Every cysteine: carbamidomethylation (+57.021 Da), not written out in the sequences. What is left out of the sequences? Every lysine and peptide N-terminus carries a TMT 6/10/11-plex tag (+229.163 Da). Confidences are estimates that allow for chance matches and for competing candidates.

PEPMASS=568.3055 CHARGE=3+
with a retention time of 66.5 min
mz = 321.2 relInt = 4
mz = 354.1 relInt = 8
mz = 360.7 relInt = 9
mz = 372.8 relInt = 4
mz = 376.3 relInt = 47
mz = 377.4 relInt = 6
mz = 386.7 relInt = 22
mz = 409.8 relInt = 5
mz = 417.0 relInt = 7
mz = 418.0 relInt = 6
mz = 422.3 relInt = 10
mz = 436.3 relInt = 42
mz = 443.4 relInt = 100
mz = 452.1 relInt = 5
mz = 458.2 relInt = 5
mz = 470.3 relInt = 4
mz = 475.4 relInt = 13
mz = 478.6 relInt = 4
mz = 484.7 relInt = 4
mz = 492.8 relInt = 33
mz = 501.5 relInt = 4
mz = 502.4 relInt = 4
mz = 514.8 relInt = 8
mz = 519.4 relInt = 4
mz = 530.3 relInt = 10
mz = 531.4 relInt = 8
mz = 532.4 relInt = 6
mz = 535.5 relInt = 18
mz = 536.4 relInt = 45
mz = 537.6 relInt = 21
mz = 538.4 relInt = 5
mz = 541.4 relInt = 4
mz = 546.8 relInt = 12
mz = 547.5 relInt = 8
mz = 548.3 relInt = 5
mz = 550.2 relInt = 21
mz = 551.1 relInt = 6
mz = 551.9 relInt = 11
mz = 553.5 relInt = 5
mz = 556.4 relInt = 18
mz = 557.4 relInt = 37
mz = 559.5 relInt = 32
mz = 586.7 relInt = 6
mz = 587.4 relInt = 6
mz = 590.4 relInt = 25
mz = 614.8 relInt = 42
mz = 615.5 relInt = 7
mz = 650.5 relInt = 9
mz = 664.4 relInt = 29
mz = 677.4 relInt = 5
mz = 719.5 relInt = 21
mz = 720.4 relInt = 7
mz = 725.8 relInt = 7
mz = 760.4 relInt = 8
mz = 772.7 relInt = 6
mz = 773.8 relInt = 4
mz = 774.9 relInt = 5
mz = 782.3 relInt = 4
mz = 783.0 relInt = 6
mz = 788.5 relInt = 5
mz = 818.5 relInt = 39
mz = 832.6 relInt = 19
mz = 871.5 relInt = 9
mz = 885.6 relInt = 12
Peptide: HCNMVLEN[Deamidated]VK
Confidence: 99%
Modifications: deamidation on N8
Monoisotopic mass: 1701.8948 Da
Precursor mass error: -0.1 ppm
Explained intensity: 40%
Bonds covered: 6 of 9
Source protein: Small nuclear ribonucleoprotein Sm D2 (SNRPD2, P62316)
Position in protein: 62-71
Species: Homo sapiens
Measured neutral mass: 1701.895 Da
Assigned peaks:
376.3,y1
614.8,b8++
436.3,b5++
557.4,b7++
492.8,b6++
664.4,b9++
590.4,y3
386.7,b4++
719.5,y4
832.6,y5
475.4,y2
871.5,b5
720.4,y4 isotope
417.0,y5++
377.4,y1 isotope

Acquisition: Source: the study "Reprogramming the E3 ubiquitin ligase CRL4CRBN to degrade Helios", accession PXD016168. The material is from Homo sapiens. The sample: run type: fraction series; strain: Jurkat; material: cells; health: T-cell acute lymphoblastic leukemia cell line; time: 4 hours; tmt channels: vehicle (DMSO) x3, ALV1 1 µM, ALV2 1 µM; fraction: 13. Proteolytic enzyme: trypsin. Fragment spectra were generated by CID and measured on Orbitrap Fusion Lumos. Fragment masses are of low resolution, good to about 0.5 m/z.